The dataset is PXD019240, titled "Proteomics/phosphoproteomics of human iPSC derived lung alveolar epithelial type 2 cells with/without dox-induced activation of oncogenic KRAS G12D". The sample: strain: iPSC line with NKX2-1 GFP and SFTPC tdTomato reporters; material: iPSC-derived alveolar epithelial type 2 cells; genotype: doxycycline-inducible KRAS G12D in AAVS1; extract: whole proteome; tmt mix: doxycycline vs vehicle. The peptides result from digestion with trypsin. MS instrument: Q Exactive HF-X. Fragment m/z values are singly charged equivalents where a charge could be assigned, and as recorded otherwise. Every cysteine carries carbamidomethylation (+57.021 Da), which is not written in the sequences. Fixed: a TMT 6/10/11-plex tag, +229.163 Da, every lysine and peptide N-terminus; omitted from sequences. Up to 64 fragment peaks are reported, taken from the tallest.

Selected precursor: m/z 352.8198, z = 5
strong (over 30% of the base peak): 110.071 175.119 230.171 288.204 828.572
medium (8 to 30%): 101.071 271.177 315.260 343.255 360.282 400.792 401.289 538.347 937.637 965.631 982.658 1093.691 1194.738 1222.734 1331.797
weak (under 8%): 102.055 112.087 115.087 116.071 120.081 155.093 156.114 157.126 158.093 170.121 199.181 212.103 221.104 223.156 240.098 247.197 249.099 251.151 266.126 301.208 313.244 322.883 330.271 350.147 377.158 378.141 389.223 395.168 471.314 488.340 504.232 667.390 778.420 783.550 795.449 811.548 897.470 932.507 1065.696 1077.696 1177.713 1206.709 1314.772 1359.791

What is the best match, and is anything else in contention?
IQKHQEHILR
Confidence: near certain, 99%

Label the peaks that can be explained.
101.071	immonium Q
102.055	immonium E
110.071	immonium H
112.087	immonium R-17
158.093	y1-17
175.119	y1
223.156	int HI-28
230.171	whole tag
251.151	int HI
266.126	int HQ
271.177	y2-17
288.204	y2
315.260	a1
343.255	b1
377.158	int HQE-18
389.223	y6-18^2
395.168	int HQE
401.289	y3
471.314	b2
538.347	y4
667.390	y5
778.420	y6-17
795.449	y6
811.548	b3-17
828.572	b3
932.507	y7
937.637	a4
965.631	b4
1065.696	a5
1093.691	b5
1194.738	a6
1222.734	b6
1331.797	a7
1359.791	b7

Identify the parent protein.
Transcription intermediary factor 1-beta (TRIM28, Q13263), residues 338 to 347.

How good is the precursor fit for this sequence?
The theoretical value, m/z 352.8197, yields a relative error of +0.2 ppm.

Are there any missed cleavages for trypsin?
The missed-cleavage count is 1, with no cut after K3.